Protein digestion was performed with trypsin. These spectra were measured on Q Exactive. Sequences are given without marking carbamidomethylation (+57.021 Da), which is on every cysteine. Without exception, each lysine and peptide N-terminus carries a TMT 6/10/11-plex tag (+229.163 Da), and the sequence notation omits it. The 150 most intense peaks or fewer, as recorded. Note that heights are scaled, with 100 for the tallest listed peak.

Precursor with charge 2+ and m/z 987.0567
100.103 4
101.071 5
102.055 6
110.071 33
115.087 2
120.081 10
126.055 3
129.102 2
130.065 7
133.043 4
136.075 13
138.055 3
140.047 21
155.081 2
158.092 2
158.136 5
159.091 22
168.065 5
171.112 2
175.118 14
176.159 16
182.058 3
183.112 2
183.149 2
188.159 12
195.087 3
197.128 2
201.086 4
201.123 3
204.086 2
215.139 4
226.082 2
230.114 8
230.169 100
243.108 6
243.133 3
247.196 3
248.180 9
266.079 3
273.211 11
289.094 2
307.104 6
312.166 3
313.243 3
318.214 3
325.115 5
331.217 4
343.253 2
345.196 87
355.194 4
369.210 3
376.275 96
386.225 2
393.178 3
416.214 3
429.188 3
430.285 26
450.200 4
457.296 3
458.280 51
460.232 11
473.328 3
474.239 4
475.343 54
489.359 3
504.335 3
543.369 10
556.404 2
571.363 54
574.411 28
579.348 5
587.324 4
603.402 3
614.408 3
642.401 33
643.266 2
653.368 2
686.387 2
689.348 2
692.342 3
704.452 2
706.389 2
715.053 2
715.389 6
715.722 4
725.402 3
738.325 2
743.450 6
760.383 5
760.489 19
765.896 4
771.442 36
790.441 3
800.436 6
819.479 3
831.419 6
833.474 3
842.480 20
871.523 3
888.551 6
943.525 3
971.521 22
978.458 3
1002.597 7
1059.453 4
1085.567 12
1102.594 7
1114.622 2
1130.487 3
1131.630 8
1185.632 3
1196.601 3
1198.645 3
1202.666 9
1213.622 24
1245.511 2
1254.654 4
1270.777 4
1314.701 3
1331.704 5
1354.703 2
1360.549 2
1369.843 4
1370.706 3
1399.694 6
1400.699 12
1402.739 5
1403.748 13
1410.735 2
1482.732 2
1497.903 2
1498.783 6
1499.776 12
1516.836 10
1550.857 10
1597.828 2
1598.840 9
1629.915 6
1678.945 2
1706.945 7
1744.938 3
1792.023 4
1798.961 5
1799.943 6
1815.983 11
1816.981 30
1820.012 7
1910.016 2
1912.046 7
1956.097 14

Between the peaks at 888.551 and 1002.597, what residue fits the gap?
Delta = 114.046; match: asparagine (N) (residue mass 114.043).

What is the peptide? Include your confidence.
DILAEAENQWVVK
Chance of being right: 99%

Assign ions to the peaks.
y1 = 376.28, y2 = 475.34, y3 = 574.41, y4 = 760.49, y5 = 888.55, y6 = 1002.60, y7 = 1131.63, y8 = 1202.67, y9 = 1331.70, y10 = 1402.74, b1 = 345.20, b2 = 458.28, b3 = 571.36, b4 = 642.40, b5 = 771.44, b6 = 842.48, b7 = 971.52, b8 = 1085.57, b9 = 1213.62, b10 = 1399.69, b12 = 1597.83, y3-H2O = 556.40, y5-NH3 = 871.52, y8-NH3 = 1185.63, b9-NH3 = 1196.60, a2 = 430.29, a3 = 543.37, a4 = 614.41, a5 = 743.45, a7 = 943.53, AE internal = 201.09, NQ internal = 243.11, NQW internal = 429.19, Q immonium = 101.07, E immonium = 102.06, W immonium = 159.09, whole tag = 230.17

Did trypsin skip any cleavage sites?
No missed sites.

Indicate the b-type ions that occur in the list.
b1, b2, b3, b4, b5, b6, b7, b8, b9, b10 and b12.

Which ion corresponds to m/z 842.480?
It is b6 at m/z 842.480: the first 6 residues (DILAEA), charge 1+.

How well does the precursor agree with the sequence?
The mass error is -2.4 ppm, as the calculated m/z is 987.0590.